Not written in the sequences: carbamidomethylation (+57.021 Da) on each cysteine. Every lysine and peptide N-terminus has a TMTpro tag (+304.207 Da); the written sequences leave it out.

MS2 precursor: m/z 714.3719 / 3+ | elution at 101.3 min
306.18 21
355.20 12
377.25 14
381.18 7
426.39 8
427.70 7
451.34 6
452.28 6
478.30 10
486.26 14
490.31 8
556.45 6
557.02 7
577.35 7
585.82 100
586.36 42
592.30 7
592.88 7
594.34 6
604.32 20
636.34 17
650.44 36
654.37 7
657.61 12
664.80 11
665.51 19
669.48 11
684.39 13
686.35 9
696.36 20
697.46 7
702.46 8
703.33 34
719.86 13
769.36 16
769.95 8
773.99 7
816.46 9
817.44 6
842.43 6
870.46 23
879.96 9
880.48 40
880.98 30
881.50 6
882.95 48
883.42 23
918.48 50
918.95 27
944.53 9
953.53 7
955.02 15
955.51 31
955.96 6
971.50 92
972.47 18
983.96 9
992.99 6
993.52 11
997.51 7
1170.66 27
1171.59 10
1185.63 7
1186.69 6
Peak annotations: 306.18 y2, 377.25 y3, 490.31 y4, 604.32 y5, 703.33 y6, 816.46 y7, 944.53 y8, 1170.66 y10, 585.82 y10 2+, 636.34 y11 2+, 684.39 b3, 870.46 b4, 971.50 b5, 719.86 b9 2+, 769.36 b10 2+, 882.95 b12 2+, 918.48 b13 2+, 983.96 b14 2+, 686.35 y6-NH3, 953.53 b5-H2O, 654.37 b8-H2O 2+, 842.43 a4, 972.47 b5 13C, 1171.59 y10 13C
Ranking:
- YDTWTPEQLVNLAMR: confident
Modifications: only the fixed ones; Theoretical neutral mass: 2140.0948 Da; Share of listed intensity explained: 52%; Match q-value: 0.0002; Organism: Streptomyces formicae; Neutral mass: 2140.094 Da

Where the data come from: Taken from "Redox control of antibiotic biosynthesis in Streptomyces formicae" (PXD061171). The sample under study is from Streptomyces formicae. The sample: material: whole-cell biomass; medium: SFM agar; time: 5 days growth. The proteins underwent trypsin digestion. The peptide ions were fragmented by CID; the mass spectrometer was Orbitrap Eclipse. Expect fragment mass errors of up to 0.5 m/z.